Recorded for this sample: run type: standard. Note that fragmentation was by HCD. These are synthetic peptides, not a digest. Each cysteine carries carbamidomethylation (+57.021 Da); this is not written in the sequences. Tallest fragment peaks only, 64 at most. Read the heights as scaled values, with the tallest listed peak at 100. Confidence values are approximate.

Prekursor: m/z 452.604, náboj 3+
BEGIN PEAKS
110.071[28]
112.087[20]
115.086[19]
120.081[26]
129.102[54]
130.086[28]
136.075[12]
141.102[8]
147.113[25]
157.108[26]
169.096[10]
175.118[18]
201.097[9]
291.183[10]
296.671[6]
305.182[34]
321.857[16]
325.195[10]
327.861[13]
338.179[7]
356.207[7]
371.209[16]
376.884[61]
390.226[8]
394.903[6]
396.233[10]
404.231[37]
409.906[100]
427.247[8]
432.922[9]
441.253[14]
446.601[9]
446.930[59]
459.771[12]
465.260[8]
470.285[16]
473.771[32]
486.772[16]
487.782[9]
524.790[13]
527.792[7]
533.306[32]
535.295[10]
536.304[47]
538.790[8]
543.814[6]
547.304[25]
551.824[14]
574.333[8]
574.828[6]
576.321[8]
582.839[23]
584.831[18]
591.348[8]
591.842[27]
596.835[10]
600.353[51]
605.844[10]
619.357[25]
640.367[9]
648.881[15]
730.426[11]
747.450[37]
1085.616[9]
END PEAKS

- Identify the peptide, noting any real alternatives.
  #1 RPAAGRPTRFVK (confidence 99%)

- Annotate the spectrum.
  {"imm(R-NH3)": 112.09, "imm(F)": 120.08, "y1-H2O": 129.10, "y1-NH3": 130.09, "y1": 147.11, "b6-NH3++": 296.67, "b6++": 305.18, "b3": 325.20, "b4": 396.23, "b8++": 404.23, "parent-H2O+++": 446.60, "parent-NH3+++": 446.93, "b9-NH3++": 473.77, "b10-NH3++": 547.30, "y10++": 551.82, "b6-H2O": 591.35, "y11-NH3++": 591.84, "b11-NH3++": 596.84, "y11++": 600.35, "y6-NH3": 730.43, "y6": 747.45, "y10-NH3": 1085.62}

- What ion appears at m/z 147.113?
  Identity of m/z 147.113: y1 - the last residue (K), charge 1+.

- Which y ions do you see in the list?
  y1, y6, y10 and y11.

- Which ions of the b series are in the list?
  b3, b4, b6 and b8.